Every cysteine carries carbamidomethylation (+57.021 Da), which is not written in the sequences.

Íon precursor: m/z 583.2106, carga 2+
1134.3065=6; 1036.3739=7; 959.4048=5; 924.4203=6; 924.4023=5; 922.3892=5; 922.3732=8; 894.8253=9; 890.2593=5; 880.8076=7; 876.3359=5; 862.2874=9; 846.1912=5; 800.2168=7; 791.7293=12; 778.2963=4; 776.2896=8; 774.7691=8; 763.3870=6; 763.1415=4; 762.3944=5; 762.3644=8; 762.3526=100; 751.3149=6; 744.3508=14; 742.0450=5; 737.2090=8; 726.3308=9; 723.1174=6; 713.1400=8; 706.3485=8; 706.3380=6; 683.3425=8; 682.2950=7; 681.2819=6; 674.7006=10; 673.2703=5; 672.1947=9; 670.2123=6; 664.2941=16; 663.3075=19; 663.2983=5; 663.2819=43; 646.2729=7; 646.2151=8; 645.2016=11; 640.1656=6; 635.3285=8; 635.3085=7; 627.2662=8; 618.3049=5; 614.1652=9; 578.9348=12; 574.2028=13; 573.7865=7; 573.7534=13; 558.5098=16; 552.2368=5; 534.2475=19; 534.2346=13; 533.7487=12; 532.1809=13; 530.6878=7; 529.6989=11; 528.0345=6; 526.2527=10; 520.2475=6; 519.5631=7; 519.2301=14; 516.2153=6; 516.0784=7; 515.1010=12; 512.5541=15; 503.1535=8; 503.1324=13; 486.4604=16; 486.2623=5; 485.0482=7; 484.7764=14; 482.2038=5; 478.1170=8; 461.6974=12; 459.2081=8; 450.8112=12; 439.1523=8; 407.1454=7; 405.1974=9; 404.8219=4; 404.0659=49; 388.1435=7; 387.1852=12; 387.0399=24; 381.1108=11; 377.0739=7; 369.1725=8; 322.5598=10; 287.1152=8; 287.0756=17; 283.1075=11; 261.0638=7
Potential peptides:
  Y[Phospho]CVEEEEK [0.99]
Modified residues: phosphorylation on Y1
Chemical formula: C45H69N10O22PS
Calculated monoisotopic mass: 1164.4046 Da
Explained intensity: 28%
Bond coverage: 6 of 7
Protein: General transcription factor II-I (GTF2I, P78347)
Location: 79-86
Species: Homo sapiens
Annotation:
| m/z | ion |
|---|---|
| 762.3526 | y6 |
| 404.0659 | b2 |
| 663.2819 | y5 |
| 744.3508 | y6-H2O |
| 534.2346 | y4 |
| 503.1324 | b3 |
| 574.2028 | precursor-H2O++ |
| 387.1852 | y3-H2O |
| 461.6974 | y7++ |
| 614.1652 | b4-H2O |
| 405.1974 | y3 |
| 890.2593 | b6 |
| 922.3892 | y7 |

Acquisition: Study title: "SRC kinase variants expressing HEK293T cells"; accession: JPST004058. In terms of species, the sample is from Homo sapiens. Recorded for this sample: strain: HEK293T; material: cell lysate; extract: TiO2 phosphopeptide enrichment. enzyme=trypsin.